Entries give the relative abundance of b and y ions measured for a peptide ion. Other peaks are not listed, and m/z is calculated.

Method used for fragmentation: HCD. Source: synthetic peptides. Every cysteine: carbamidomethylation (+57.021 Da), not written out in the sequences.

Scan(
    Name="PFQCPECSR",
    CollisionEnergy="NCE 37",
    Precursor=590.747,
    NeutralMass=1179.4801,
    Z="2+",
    ms2=[(175.12, 19, "y1"), (245.13, 41, "b2"), (262.15, 14, "y2"), (324.64, 8, "y5 2+"), (373.19, 21, "b3"), (404.66, 3, "y6 2+"), (422.18, 21, "y3"), (533.22, 3, "b4"), (551.22, 8, "y4"), (648.28, 100, "y5"), (808.31, 75, "y6"), (919.34, 31, "b7"), (936.37, 58, "y7"), (1083.43, 49, "y8")]
)

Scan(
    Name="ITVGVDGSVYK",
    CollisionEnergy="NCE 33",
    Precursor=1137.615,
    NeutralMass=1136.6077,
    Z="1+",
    ms2=[(147.11, 9, "y1"), (215.14, 8, "b2"), (310.18, 40, "y2"), (371.23, 19, "b4"), (409.24, 16, "y3"), (470.30, 11, "b5"), (496.28, 16, "y4"), (553.30, 100, "y5"), (585.32, 7, "b6"), (642.35, 7, "b7"), (668.33, 98, "y6"), (729.38, 9, "b8"), (767.39, 11, "y7"), (824.41, 46, "y8"), (923.48, 26, "y9"), (1024.53, 12, "y10")]
)

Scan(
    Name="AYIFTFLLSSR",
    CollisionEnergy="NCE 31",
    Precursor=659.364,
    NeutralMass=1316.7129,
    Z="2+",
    ms2=[(175.12, 5, "y1"), (235.11, 57, "b2"), (262.15, 5, "y2"), (348.19, 17, "b3"), (349.18, 15, "y3"), (462.27, 19, "y4"), (575.35, 21, "y5"), (722.42, 34, "y6"), (823.47, 63, "y7"), (970.54, 100, "y8"), (1083.62, 35, "y9")]
)

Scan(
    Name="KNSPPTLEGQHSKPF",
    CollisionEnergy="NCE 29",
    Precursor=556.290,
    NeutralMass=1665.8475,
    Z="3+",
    ms2=[(166.09, 31, "y1"), (263.14, 77, "y2"), (308.17, 8, "y5 2+"), (330.18, 15, "b3"), (400.71, 23, "y7 2+"), (465.23, 8, "y8 2+"), (478.27, 15, "y4"), (595.30, 8, "b11 2+"), (615.32, 15, "y5"), (620.82, 15, "y11 2+"), (625.33, 15, "b6"), (669.35, 100, "y12 2+"), (702.87, 38, "b13 2+"), (712.86, 38, "y13 2+"), (769.88, 46, "y14 2+"), (800.40, 15, "y7"), (929.45, 8, "y8")]
)

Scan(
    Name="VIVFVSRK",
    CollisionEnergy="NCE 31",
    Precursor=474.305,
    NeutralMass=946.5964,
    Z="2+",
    ms2=[(147.11, 6, "y1"), (213.16, 52, "b2"), (312.23, 8, "b3"), (318.70, 5, "y5 2+"), (368.23, 21, "y6 2+"), (390.25, 9, "y3"), (424.77, 6, "y7 2+"), (459.30, 2, "b4"), (489.31, 28, "y4"), (636.38, 71, "y5"), (735.45, 100, "y6"), (848.54, 7, "y7")]
)

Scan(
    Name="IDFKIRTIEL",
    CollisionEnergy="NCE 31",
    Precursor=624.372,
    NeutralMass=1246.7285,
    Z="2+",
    ms2=[(132.10, 9, "y1"), (229.12, 29, "b2"), (261.14, 6, "y2"), (376.19, 6, "b3"), (436.78, 13, "y7 2+"), (437.76, 6, "b7 2+"), (494.30, 12, "b8 2+"), (504.28, 4, "b4"), (510.32, 100, "y8 2+"), (558.82, 34, "b9 2+"), (567.83, 59, "y9 2+"), (617.37, 6, "b5"), (631.38, 28, "y5"), (744.46, 54, "y6"), (773.47, 4, "b6"), (872.56, 25, "y7"), (874.51, 8, "b7"), (987.60, 11, "b8"), (1019.62, 24, "y8"), (1116.64, 7, "b9"), (1134.65, 14, "y9")]
)

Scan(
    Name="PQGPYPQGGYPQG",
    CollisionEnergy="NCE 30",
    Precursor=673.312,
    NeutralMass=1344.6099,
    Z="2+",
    ms2=[(204.10, 9, "y2"), (226.12, 49, "b2"), (283.14, 10, "b3"), (301.15, 100, "y3"), (380.19, 2, "b4"), (464.21, 3, "y4"), (543.26, 29, "b5"), (640.31, 4, "b6"), (706.32, 5, "y7"), (768.37, 11, "b7"), (803.37, 13, "y8"), (825.39, 2, "b8"), (882.41, 10, "b9"), (1045.47, 34, "b10")]
)

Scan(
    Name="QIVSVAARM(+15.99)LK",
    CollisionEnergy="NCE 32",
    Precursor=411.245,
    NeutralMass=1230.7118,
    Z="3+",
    ms2=[(147.11, 22, "y1"), (242.15, 5, "b2"), (260.20, 4, "y2"), (317.69, 3, "y5 2+"), (353.21, 25, "y6 2+"), (402.74, 30, "y7 2+"), (407.23, 3, "y3"), (446.26, 100, "y8 2+"), (495.79, 46, "y9 2+"), (543.31, 4, "b10 2+"), (563.33, 4, "y4"), (634.37, 18, "y5"), (705.41, 57, "y6"), (804.48, 11, "y7"), (891.51, 17, "y8")]
)